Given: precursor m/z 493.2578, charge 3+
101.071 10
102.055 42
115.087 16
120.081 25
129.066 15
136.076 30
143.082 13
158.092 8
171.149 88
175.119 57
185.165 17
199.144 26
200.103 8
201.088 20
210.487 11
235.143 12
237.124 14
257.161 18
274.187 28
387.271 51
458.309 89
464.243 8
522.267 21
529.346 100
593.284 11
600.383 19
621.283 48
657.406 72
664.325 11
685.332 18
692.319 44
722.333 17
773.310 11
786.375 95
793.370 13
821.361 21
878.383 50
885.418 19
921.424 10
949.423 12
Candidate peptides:
1. MRGFEAEGAAAIVR (prob. 99%)
Mods: none | Elemental formula: C63H104N20O19S | Calculated mass: 1476.7507 Da | Mass error: +0.6 ppm | Bond coverage: 9 of 13 | Source protein: Threonine synthase (thrC, P04990) | Position in protein: 211-224
Peak identities:
101.071 10 internal-GA-28
102.055 42 Imm-E
115.087 16 internal-AA-28
120.081 25 Imm-F
129.066 15 internal-GA
136.076 30 none
143.082 13 internal-AA
158.092 8 y1-17
171.149 88 none
175.119 57 y1
185.165 17 none
199.144 26 none
200.103 8 internal-GAA
201.088 20 internal-EA
210.487 11 none
235.143 12 none
237.124 14 none
257.161 18 y2-17
274.187 28 y2
387.271 51 y3
458.309 89 y4
464.243 8 none
522.267 21 none
529.346 100 y5
593.284 11 a5
600.383 19 y6
621.283 48 b5
657.406 72 y7
664.325 11 a6
685.332 18 none
692.319 44 b6
722.333 17 none
773.310 11 none
786.375 95 none
793.370 13 a7
821.361 21 b7
878.383 50 b8
885.418 19 none
921.424 10 a9
949.423 12 b9

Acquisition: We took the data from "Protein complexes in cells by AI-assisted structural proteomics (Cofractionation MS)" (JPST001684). Species sampled: Bacillus subtilis subsp. subtilis str. 168. Sample conditions: strain: 168. Enzyme used for proteolysis: trypsin. Note that the instrument was Q Exactive.